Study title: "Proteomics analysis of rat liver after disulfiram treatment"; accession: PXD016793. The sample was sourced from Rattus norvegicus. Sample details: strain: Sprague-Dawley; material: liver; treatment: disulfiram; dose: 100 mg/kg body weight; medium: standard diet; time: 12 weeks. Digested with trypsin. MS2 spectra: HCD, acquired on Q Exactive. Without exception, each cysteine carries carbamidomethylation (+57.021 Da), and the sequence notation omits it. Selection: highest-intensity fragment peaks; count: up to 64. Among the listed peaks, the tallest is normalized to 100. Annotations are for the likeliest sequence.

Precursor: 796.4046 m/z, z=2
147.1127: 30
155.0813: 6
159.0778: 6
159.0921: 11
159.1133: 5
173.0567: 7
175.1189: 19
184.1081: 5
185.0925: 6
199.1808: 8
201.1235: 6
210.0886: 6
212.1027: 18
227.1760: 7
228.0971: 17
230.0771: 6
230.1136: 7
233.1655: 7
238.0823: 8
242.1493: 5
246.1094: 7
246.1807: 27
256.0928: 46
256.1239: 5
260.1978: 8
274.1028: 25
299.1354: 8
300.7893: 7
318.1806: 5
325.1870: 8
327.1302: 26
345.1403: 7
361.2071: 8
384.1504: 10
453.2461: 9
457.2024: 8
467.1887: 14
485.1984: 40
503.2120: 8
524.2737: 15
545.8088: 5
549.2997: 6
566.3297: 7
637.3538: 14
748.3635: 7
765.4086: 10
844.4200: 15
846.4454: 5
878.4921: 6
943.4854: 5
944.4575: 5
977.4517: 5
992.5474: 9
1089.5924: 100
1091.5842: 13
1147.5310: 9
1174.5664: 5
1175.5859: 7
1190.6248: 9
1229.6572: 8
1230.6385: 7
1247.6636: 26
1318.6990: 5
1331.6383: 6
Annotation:
* 1089.5924 = y(9)
* 256.0928 = b(3)-H2O
* 485.1984 = b(6)-H2O
* 147.1127 = y(1)
* 246.1807 = y(2)
* 1247.6636 = y(11)
* 327.1302 = b(4)-H2O
* 274.1028 = b(3)
* 212.1027 = internal-PN
* 524.2737 = y(4)
* 637.3538 = y(5)
* 384.1504 = b(5)-H2O
* 765.4086 = y(6)
* 992.5474 = y(8)
* 453.2461 = internal-PNLQ
* 361.2071 = y(3)
* 325.1870 = internal-PNL
* 1229.6572 = y(11)-H2O
* 503.2120 = b(6)
* 230.1136 = internal-GTA
* 173.0567 = b(2)
* 566.3297 = internal-PNLQL
* 1230.6385 = y(11)-NH3
* 246.1094 = a(3)
* 345.1403 = b(4)
* 159.0778 = internal-GT
* 878.4921 = y(7)
* 1318.6990 = y(12)
* 242.1493 = internal-LQ
* 184.1081 = internal-PN-CO
ID: DGTAGTPNLQLYDVK
Probability: 99%
Modifications: none; Theoretical neutral mass: 1590.7890 Da; Intensity explained: 65%; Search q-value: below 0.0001; Measured neutral mass: 1590.795 Da; Residues whose order the peaks leave open: D1-G2, G5-T6